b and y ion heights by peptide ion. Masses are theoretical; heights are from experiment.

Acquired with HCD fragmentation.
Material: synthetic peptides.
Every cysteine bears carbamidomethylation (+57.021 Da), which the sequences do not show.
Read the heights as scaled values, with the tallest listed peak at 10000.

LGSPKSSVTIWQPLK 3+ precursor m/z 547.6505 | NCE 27
147.113 [803] <y1>; 171.113 [842] <b2>; 258.145 [598] <b3>; 260.197 [197] <y2>;
336.197 [970] <y5²⁺>; 357.250 [4526] <y3>; 378.716 [94] <b8²⁺>; 392.739 [887] <y6²⁺>;
429.240 [760] <b9²⁺>; 443.263 [316] <y7²⁺>; 483.293 [74] <b5>; 485.308 [1050] <y4>;
485.782 [116] <b10²⁺>; 570.325 [63] <b6>; 578.822 [298] <b11²⁺>; 643.877 [191] <y11²⁺>;
657.357 [1602] <b7>; 671.388 [10000] <y5>; 691.377 [106] <b13²⁺>; 692.403 [1403] <y12²⁺>;
735.919 [1331] <y13²⁺>; 756.425 [3081] <b8>; 764.430 [2871] <y14²⁺>; 784.472 [3186] <y6>;
857.473 [3630] <b9>; 885.519 [3086] <y7>; 970.557 [1179] <b10>; 1071.620 [110] <y9>;
1156.636 [68] <b11>; 1158.652 [301] <y10>

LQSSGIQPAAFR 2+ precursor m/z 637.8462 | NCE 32
175.119 [819] <y1>; 242.150 [5889] <b2>; 322.187 [651] <y2>; 329.182 [968] <b3>;
393.224 [462] <y3>; 401.732 [19] <y7²⁺>; 416.214 [58] <b4>; 464.262 [298] <y4>;
473.235 [476] <b5>; 473.759 [16] <y9²⁺>; 517.275 [13] <y10²⁺>; 561.314 [6436] <y5>;
581.304 [79] <y11²⁺>; 586.320 [239] <b6>; 689.373 [2898] <y6>; 714.378 [86] <b7>;
802.457 [791] <y7>; 859.478 [1890] <y8>; 946.510 [2354] <y9>; 1033.542 [10000] <y10>;
1161.601 [128] <y11>

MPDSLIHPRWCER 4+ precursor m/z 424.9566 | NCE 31
175.119 [1661] <y1>; 229.101 [170] <b2>; 347.500 [277] <y7³⁺>; 403.690 [122] <y5²⁺>;
422.889 [79] <y9³⁺>; 451.900 [244] <y10³⁺>; 452.216 [6372] <y6²⁺>; 464.192 [84] <y3>;
490.242 [357] <y11³⁺>; 520.746 [3789] <y7²⁺>; 522.593 [1805] <y12³⁺>; 524.274 [651] <b9²⁺>;
577.288 [3567] <y8²⁺>; 633.830 [1686] <y9²⁺>; 650.271 [388] <y4>; 677.346 [7598] <y10²⁺>;
734.859 [10000] <y11²⁺>; 903.425 [168] <y6>